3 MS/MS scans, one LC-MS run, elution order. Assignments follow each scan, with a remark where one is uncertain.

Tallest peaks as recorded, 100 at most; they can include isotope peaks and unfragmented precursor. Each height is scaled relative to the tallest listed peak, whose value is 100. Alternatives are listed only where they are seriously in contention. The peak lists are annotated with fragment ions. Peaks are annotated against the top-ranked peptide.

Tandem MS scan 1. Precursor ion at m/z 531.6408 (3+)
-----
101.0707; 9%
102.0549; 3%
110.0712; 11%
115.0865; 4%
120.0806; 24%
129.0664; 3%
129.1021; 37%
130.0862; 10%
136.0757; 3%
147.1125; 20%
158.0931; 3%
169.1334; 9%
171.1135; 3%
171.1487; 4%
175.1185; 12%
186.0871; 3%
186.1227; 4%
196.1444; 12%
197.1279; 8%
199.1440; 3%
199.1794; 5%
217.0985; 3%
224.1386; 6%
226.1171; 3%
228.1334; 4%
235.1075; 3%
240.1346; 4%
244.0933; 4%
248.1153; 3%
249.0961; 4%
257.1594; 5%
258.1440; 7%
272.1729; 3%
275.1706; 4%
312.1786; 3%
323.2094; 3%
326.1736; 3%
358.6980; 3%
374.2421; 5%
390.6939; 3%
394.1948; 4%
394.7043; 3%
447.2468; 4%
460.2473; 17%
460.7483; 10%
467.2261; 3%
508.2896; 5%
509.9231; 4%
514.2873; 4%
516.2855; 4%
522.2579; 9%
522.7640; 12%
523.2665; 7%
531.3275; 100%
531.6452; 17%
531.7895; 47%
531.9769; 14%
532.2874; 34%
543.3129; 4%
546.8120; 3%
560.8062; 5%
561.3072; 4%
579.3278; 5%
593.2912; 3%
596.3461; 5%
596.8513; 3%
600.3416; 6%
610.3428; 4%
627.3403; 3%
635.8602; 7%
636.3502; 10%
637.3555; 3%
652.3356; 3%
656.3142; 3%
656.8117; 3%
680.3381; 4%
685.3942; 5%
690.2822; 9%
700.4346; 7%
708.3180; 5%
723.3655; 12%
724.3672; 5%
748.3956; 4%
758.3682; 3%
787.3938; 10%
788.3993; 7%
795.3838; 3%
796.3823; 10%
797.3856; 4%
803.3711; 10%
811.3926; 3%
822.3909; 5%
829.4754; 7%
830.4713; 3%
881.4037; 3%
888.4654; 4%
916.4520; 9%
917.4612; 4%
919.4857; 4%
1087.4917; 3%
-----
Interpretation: unassigned
Measured neutral mass: 1591.901 Da

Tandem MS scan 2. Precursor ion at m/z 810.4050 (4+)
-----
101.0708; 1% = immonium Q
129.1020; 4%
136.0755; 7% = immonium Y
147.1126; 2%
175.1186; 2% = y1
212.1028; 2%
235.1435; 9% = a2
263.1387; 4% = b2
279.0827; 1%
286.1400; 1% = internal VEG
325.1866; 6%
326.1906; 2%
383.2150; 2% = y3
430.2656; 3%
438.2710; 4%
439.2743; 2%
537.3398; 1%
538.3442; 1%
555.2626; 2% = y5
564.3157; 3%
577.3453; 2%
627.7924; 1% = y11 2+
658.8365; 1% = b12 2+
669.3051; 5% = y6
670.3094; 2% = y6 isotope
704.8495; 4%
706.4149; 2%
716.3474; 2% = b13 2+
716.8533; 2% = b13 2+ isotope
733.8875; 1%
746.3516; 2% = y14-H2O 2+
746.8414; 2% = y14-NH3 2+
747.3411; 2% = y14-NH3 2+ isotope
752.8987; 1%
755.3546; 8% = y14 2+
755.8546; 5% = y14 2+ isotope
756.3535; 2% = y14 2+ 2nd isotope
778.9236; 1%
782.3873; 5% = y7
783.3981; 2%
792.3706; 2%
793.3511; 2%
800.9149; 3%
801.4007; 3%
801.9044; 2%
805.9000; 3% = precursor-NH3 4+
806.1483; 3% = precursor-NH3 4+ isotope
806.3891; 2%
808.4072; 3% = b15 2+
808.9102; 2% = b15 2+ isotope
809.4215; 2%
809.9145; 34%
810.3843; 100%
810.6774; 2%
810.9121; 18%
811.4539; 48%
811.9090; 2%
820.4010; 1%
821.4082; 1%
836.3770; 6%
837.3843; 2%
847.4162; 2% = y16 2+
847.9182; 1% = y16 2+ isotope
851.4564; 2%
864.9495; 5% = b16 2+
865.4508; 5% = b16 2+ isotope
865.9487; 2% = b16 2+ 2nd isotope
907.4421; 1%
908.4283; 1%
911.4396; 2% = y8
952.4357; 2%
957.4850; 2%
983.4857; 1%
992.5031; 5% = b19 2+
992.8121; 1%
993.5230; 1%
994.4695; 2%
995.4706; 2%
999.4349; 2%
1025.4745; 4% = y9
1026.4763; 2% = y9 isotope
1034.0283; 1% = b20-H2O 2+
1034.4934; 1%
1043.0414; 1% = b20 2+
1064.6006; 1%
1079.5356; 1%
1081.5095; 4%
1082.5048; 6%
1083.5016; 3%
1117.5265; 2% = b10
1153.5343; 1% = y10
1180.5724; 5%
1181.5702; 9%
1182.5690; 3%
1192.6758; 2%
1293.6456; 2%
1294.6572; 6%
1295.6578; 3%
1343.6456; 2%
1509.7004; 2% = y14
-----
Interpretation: YVEGAKPWGEKADIALPSATQNELNGDHAR with an M+1 precursor
How sure: near certain
Mods: none
Calculated monoisotopic mass: 3236.5851 Da
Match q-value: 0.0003
Measured neutral mass: 3237.591 Da (M+1 peak)
Residues whose order the peaks leave open: Y1-V2, E3-E10, K11-A12, P17-A19, G26-D27, H28-A29

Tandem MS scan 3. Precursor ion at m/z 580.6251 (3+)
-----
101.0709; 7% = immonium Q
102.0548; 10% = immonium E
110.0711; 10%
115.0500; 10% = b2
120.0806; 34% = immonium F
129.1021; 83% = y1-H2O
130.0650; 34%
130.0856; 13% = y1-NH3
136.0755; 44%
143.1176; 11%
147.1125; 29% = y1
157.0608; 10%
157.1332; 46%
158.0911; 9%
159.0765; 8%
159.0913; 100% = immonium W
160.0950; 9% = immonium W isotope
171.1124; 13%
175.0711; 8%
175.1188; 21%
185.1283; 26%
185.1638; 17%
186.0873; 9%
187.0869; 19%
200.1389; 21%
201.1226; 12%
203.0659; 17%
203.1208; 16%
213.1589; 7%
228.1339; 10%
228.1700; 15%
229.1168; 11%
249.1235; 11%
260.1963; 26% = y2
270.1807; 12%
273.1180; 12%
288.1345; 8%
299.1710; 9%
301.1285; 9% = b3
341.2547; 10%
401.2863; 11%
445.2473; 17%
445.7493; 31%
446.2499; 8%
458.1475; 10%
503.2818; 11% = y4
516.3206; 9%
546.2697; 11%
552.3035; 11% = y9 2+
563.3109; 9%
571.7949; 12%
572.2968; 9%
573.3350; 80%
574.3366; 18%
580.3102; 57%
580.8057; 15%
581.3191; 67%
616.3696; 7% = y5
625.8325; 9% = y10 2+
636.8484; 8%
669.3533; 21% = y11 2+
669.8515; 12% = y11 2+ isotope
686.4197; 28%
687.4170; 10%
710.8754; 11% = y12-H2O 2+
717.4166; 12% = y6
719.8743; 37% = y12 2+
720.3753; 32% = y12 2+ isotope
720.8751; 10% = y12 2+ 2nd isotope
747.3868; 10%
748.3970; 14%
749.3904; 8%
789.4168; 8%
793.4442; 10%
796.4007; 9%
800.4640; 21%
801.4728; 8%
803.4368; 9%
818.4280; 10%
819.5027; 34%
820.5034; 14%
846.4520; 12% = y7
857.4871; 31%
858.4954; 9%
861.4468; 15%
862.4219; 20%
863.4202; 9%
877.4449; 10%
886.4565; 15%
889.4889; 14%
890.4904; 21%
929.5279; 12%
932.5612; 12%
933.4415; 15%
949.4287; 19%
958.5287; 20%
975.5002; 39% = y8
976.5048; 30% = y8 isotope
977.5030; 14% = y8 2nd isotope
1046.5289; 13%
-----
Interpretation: GGWTSFKEETIQDLK with an M+1 precursor
How sure: near certain
Mods: none
Calculated monoisotopic mass: 1737.8574 Da
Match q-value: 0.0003
Measured neutral mass: 1738.853 Da (M+1 peak)
Residues whose order the peaks leave open: Q12-D13

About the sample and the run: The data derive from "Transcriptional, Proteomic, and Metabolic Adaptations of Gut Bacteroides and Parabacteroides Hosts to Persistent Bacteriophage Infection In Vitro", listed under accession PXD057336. Proteolytic enzyme: trypsin. For these measurements the instrument was Orbitrap Exploris 480 and fragmentation was done by HCD.